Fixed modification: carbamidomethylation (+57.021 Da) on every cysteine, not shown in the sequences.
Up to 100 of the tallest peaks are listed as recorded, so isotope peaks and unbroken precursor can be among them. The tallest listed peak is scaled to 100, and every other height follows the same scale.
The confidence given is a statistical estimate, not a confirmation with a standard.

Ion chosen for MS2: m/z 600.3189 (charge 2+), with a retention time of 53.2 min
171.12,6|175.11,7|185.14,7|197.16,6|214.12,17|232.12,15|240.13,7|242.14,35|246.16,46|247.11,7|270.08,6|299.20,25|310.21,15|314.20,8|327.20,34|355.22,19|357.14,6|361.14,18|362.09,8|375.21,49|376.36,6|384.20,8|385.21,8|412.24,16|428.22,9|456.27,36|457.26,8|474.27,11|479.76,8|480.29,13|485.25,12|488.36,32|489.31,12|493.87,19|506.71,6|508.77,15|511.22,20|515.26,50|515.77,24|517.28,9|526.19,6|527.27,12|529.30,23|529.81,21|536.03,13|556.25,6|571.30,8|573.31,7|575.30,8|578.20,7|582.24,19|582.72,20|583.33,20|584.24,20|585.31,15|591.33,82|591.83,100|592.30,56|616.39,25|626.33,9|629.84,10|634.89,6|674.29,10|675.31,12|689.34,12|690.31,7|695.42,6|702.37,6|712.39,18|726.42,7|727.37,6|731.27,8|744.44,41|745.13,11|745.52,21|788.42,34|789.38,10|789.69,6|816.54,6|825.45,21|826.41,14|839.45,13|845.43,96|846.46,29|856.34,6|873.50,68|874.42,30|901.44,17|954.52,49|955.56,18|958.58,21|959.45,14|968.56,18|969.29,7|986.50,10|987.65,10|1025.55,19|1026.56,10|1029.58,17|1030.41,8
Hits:
* AAALEQQLEAR (prob. 0.99)
Chemical formula: C50H86N16O18
Neutral mass: 1198.623 Da
Peaks accounted for:
175.11	y1 +R
246.16	y2 +A
375.21	y3 +E
488.36	y4 +L
616.39	y5 +Q
744.44	y6 +Q
873.50	y7 +E
986.50	y8 +L
493.87	y8++
529.30	y9++ +A
214.12	b3 +AAA
327.20	b4 +L
456.27	b5 +E
712.39	b7 +QQ
825.45	b8 +L
954.52	b9 +E
1025.55	b10 +A
357.14	y3-H2O
726.42	y6-H2O
968.56	y8-H2O
197.16	b3-NH3
695.42	b7-NH3
299.20	a4
591.33	parent-H2O++
376.36	y3 isotope
457.26	b5 isotope
489.31	y4 isotope
826.41	b8 isotope
874.42	y7 isotope
955.56	b9 isotope
1026.56	b10 isotope

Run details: Sampled organism(s): Prymnesium parvum. The proteins underwent trypsin digestion. MS/MS on Orbitrap Fusion, fragmentation by CID. Fragments were measured at unit resolution, so match them within 0.5 m/z.